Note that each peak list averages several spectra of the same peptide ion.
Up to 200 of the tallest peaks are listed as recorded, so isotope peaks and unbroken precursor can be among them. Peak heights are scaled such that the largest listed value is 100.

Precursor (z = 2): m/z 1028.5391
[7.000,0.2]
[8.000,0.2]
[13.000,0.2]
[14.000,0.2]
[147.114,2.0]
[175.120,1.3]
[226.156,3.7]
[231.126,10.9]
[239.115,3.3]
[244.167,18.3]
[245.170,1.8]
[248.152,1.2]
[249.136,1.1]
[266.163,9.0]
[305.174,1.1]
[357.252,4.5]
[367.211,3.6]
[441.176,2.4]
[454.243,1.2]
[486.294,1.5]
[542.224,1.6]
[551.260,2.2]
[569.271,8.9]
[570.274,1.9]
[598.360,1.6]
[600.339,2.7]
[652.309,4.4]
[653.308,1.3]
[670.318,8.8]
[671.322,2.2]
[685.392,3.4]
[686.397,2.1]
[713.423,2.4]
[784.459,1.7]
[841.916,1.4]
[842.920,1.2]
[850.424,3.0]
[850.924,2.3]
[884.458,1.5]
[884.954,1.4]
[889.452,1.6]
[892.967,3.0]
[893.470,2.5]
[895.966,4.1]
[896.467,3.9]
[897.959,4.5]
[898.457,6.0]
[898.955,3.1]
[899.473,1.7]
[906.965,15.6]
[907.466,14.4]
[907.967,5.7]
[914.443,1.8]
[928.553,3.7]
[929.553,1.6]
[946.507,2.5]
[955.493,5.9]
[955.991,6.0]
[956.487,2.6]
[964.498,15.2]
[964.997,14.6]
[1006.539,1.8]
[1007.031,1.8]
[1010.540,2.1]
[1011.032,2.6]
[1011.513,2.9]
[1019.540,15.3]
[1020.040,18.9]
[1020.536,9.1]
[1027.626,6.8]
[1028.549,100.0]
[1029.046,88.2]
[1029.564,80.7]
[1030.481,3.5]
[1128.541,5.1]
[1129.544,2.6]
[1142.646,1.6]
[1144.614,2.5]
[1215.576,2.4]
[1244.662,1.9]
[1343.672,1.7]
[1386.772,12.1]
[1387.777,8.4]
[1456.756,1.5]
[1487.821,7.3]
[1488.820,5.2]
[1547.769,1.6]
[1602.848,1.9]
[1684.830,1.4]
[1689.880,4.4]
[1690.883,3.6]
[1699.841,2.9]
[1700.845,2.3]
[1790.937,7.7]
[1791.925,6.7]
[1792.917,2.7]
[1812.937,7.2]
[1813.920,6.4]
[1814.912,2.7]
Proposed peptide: KHTSDTPFDVSKLNELPK
Probability correct: 99%
Not ruled out: none
Mods: none; Molecular formula: C91H146N24O30; Protein: L-asparaginase 2 (ansB, P00805)
Matched peaks: y(1) at 147.11 | y(2)-18 at 226.16 | internal HT at 239.12 | y(2) at 244.17 | y(2) M+1 at 245.17 | b(2)-18 at 248.15 | b(2)-17 at 249.14 | b(2) at 266.16 | y(3) at 357.25 | b(3) at 367.21 | internal HTSD at 441.18 | b(4) at 454.24 | y(4) at 486.29 | b(5)-18 at 551.26 | b(5) at 569.27 | b(5) M+1 at 570.27 | y(5) at 600.34 | b(6)-18 at 652.31 | b(6)-18 M+1 at 653.31 | b(6) at 670.32 | b(6) M+1 at 671.32 | y(6) at 713.42 | b(15)-17(2+) at 841.92 | b(15)(2+) at 850.42 | b(15)(2+) M+1 at 850.92 | y(16)(2+) at 895.97 | y(16)(2+) M+1 at 896.47 | b(16)-18(2+) at 897.96 | b(16)-17(2+) at 898.46 | b(16)-17(2+) M+1 at 898.96 | b(16)(2+) at 906.97 | b(16)(2+) M+1 at 907.47 | b(16)(2+) M+2 at 907.97 | b(8) at 914.44 | y(8) at 928.55 | y(8) M+1 at 929.55 | b(17)(2+) at 955.49 | b(17)(2+) M+1 at 955.99 | b(17)(2+) M+2 at 956.49 | y(17)(2+) at 964.50 | y(17)(2+) M+1 at 965.00 | parent-18(2+) at 1019.54 | parent-18(2+) M+1 at 1020.04 | parent-18(2+) M+2 at 1020.54 | parent(2+) at 1028.55 | parent(2+) M+1 at 1029.05 | parent(2+) M+2 at 1029.56 | b(10) at 1128.54 | b(10) M+1 at 1129.54 | y(10) at 1142.65 | b(11) at 1215.58 | b(12) at 1343.67 | y(12) at 1386.77 | y(12) M+1 at 1387.78 | b(13) at 1456.76 | y(13) at 1487.82 | y(13) M+1 at 1488.82 | y(14) at 1602.85 | y(15) at 1689.88 | y(15) M+1 at 1690.88 | b(15) at 1699.84 | b(15) M+1 at 1700.85 | y(16) at 1790.94 | y(16) M+1 at 1791.93 | y(16) M+2 at 1792.92 | b(16) at 1812.94 | b(16) M+1 at 1813.92 | b(16) M+2 at 1814.91

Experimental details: The sample is from Escherichia coli. The fragmentation method was HCD.